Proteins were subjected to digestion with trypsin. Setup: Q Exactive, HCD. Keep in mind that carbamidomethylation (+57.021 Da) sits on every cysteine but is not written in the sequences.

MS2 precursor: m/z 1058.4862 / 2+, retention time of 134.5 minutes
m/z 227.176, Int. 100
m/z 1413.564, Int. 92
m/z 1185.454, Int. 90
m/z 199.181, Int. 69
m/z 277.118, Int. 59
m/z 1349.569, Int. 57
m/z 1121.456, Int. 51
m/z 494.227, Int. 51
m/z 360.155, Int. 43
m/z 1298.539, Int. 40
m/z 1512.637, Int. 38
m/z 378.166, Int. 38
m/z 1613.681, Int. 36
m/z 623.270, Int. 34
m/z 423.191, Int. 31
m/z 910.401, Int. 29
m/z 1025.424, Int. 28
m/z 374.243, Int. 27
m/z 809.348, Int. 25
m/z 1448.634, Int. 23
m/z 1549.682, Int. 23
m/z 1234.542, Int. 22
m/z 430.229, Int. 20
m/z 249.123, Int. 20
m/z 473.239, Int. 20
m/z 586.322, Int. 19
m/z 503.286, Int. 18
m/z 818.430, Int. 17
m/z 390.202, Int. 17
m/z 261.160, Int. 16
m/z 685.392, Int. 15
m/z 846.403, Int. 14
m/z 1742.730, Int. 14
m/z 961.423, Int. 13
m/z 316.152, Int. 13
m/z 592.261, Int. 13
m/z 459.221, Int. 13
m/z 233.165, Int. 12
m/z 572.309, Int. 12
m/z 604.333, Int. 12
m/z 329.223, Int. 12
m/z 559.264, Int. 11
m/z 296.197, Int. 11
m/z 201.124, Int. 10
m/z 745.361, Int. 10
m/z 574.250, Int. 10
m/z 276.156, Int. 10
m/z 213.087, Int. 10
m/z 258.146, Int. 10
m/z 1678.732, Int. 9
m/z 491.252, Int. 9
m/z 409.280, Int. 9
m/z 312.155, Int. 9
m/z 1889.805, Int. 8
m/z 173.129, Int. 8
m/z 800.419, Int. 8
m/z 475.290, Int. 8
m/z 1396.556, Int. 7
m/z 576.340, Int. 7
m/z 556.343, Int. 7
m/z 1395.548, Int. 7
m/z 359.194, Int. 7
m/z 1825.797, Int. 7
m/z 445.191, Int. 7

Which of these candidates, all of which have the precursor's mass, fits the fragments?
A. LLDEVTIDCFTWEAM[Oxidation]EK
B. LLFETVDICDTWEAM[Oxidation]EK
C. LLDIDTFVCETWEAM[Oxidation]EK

B. How many b and y ions does each candidate match? 8 for A, 19 for B and 10 for C.

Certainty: 99%
Annotated peaks: TV-CO internal 173.129, a2 199.181, TV internal 201.124, b2 227.176, LF-CO internal 233.165, FE-CO internal 249.123, y2-H2O 258.146, LF internal 261.160, y2 276.156, FE internal 277.118, TVD internal 316.152, y3-CH4SO 359.194, FET-H2O internal 360.155, b3 374.243, FET internal 378.166, LFE internal 390.202, y3 423.191, y4-CH4SO 430.229, ETVD internal 445.191, a4 475.290, LFET internal 491.252, y4 494.227, b4 503.286, a5 576.340, b5-H2O 586.322, b5 604.333, y5 623.270, b6-H2O 685.392, b7-H2O 800.419, y6 809.348, b7 818.430, y7-CH4SO 846.403, y7 910.401, y8-CH4SO 961.423, y8 1025.424, y9-CH4SO 1121.456, y9 1185.454, y10-CH4SO 1234.542, y10 1298.539, y11-CH4SO 1349.569, y11-H2O 1395.548, y11-H2O M+1 1396.556, y11 1413.564, y12-CH4SO 1448.634, y12 1512.637, y13-CH4SO 1549.682, y13 1613.681, y14-CH4SO 1678.732, y14 1742.730, y15-CH4SO 1825.797, y15 1889.805